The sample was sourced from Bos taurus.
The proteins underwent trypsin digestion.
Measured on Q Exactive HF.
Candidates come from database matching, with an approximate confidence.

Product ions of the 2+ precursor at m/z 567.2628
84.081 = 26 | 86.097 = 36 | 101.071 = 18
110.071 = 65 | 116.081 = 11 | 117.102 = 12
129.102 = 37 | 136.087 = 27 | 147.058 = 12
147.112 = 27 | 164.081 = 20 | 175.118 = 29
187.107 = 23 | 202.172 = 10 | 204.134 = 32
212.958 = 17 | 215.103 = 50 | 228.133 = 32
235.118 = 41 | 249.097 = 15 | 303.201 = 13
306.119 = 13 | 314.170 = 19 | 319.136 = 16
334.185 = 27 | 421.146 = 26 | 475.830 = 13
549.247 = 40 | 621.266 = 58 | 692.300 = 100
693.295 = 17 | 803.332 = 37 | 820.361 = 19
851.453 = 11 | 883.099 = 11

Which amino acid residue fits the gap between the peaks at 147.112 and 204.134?
Taking the difference yields 57.022, in agreement with glycine (G), residue mass 57.021.

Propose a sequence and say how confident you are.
{"VDVQAGGC[Propionamide]EGK": "highly likely, 90%"}

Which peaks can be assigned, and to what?
immonium K-NH3 at 84.081, immonium Q at 101.071, y1-H2O at 129.102, y1 at 147.112, a2 at 187.107, y2 at 204.134, b2 at 215.103, b3 at 314.170, y6 at 621.266, y7 at 692.300, y8-NH3 at 803.332, y8 at 820.361

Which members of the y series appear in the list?
y1, y2, y6, y7 and y8.